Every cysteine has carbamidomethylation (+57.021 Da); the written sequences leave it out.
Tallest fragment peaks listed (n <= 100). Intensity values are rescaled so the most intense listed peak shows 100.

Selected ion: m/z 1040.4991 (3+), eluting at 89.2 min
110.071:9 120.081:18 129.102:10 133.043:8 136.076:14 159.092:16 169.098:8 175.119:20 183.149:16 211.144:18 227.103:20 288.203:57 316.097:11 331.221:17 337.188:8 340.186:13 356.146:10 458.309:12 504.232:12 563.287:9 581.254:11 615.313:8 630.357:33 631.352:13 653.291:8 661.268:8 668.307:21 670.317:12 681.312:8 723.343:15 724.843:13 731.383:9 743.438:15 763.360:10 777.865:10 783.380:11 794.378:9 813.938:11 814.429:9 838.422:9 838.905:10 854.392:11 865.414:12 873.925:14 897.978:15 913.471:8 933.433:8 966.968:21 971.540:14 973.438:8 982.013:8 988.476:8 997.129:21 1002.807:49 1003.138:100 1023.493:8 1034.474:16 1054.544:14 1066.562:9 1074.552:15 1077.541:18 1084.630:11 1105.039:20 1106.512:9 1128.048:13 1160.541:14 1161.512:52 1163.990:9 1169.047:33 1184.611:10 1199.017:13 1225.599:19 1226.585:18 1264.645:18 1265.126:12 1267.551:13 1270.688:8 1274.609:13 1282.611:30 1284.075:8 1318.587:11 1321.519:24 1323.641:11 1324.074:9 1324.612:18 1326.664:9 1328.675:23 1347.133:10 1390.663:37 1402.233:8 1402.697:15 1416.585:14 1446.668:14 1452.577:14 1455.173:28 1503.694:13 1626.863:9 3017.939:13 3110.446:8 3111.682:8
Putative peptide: LPESENLQEFWANLIGGVDMVTDDDRR
Assignment confidence: 99%
Formula: C134H207N37O47S | Share of listed intensity explained: 40% | Source protein: Fatty acid synthase (Fasn, P19096) | Location: 13-39 | Taxon: Mus musculus
Peak identities: 120.081 (imm F), 159.092 (imm W), 175.119 (y1), 183.149 (a2), 211.144 (b2), 331.221 (y2), 340.186 (b3), 504.232 (y8++), 668.307 (y12++), 670.317 (b6), 724.843 (y13++), 783.380 (b7), 838.422 (y15++), 865.414 (y16-NH3++), 873.925 (y16++), 966.968 (y17++), 1002.807 (y26+++), 1003.138 (y26+++ iso1), 1105.039 (y19++), 1160.541 (y20-NH3++), 1169.047 (y20++), 1225.599 (y21++), 1282.611 (y22++), 1318.587 (y12-NH3), 1347.133 (y23++), 1390.663 (y24++), 1446.668 (y25-NH3++), 1455.173 (y25++), 1503.694 (y26++)

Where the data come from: In terms of species, the sample is from Mus musculus. Sample conditions: material: primary myoblasts; genotype: floxed control (Tnf flox); time: 2 days differentiation; extract: cytoplasmic protein fraction. Digestion: trypsin. The instrument was Orbitrap Exploris 480, and the fragmentation method was HCD.